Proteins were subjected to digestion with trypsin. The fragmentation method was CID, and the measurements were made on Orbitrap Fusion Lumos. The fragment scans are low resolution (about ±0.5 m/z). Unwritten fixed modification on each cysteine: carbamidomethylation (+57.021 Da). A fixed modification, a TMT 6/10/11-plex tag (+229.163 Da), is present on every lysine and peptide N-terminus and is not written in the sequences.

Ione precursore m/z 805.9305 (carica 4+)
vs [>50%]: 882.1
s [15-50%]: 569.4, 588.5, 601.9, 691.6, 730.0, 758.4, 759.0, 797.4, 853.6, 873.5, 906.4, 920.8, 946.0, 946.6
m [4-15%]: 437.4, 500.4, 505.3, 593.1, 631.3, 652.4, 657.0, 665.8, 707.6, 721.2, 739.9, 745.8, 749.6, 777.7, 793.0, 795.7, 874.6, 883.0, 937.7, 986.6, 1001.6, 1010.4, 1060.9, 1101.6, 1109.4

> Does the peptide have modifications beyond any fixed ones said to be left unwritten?
Nope.

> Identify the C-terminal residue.
K, that is, lysine.

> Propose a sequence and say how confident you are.
- VGNPFELDTQQGPQVDKEQFEK | 99%

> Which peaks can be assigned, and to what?
505.3 -> y2 +EK, 652.4 -> y3 +F, 691.6 -> y7(2+), 853.6 -> y10(2+) +PQV, 882.1 -> y11(2+) +G, 588.5 -> y11(3+), 631.3 -> y12(3+) +Q, 1010.4 -> y13(2+) +Q, 1060.9 -> y14(2+) +T, 707.6 -> y14(3+), 745.8 -> y15(3+) +D, 500.4 -> b3 +VGN, 873.5 -> b6 +PFE, 437.4 -> b6(2+), 986.6 -> b7 +L, 1101.6 -> b8 +D, 601.9 -> b9(2+) +T, 730.0 -> b11(2+) +QQ, 758.4 -> b12(2+) +G, 920.8 -> b15(2+) +PQV, 749.6 -> b12-H2O(2+), 946.0 -> y12(2+) or y20(3+), 874.6 -> b6 isotope